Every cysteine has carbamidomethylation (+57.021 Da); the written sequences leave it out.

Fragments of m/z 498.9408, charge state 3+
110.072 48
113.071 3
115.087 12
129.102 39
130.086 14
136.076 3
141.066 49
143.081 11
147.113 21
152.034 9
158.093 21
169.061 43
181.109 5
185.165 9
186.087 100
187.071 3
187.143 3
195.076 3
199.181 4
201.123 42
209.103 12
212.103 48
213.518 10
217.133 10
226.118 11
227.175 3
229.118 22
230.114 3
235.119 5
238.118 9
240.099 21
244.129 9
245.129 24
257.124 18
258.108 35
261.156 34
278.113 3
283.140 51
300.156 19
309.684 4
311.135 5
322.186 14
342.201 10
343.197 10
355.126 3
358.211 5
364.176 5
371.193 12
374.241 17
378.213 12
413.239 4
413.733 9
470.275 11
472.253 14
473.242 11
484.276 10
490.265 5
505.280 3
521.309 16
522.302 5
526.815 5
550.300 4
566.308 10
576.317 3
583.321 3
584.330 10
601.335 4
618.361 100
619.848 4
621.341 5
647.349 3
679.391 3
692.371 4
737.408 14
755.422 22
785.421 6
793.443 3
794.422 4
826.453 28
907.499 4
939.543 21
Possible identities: {"ANAADLLAHPFLNK": "secure, 99%"}
Molecular formula: C68H107N19O19
Precursor error: +1.0 ppm
Matched intensity: 73%
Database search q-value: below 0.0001
Protein: non-specific serine/threonine protein kinase (DPMN_004239, A0A9D4MPZ4)
Location: 453-466
Species: Dreissena polymorpha
Measured neutral mass: 1493.801 Da
Fragment annotation:
| m/z | ion |
|---|---|
| 147.113 | y1 +K |
| 261.156 | y2 +N |
| 374.241 | y3 +L |
| 521.309 | y4 +F |
| 618.361 | y5 +P |
| 309.684 | y5²⁺ |
| 755.422 | y6 +H |
| 378.213 | y6²⁺ |
| 826.453 | y7 +A |
| 413.733 | y7²⁺ |
| 939.543 | y8 +L |
| 470.275 | y8²⁺ |
| 526.815 | y9²⁺ +L |
| 584.330 | y10²⁺ +D |
| 619.848 | y11²⁺ +A |
| 186.087 | b2 +AN |
| 257.124 | b3 +A |
| 129.102 | y1-H2O |
| 130.086 | y1-NH3 |
| 244.129 | y2-NH3 |
| 601.335 | y5-NH3 |
| 169.061 | b2-NH3 |
| 240.099 | b3-NH3 |
| 311.135 | b4-NH3 |
| 158.093 | a2 |
| 115.087 | int. AA-CO |
| 143.081 | int. AA |
| 181.109 | int. AH-CO |
| 187.071 | int. AD |
| 199.181 | int. LL-CO |
| 201.123 | int. DL-CO |
| 209.103 | int. AH |
| 217.133 | int. PF-CO |
| 227.175 | int. LL |
| 229.118 | int. DL |
| 235.119 | int. HP |
| 245.129 | int. PF |
| 258.108 | int. AAD |
| 300.156 | int. ADL |
| 322.186 | int. LAH |
| 342.201 | int. DLL |
| 358.211 | int. PFL |
| 371.193 | int. AADL |
| 413.239 | int. ADLL |
| 472.253 | int. PFLN |
| 110.072 | Imm-H |

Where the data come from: The biological source of the sample is Dreissena polymorpha. The protein sample was treated with trypsin for digestion. Instrument: Q Exactive.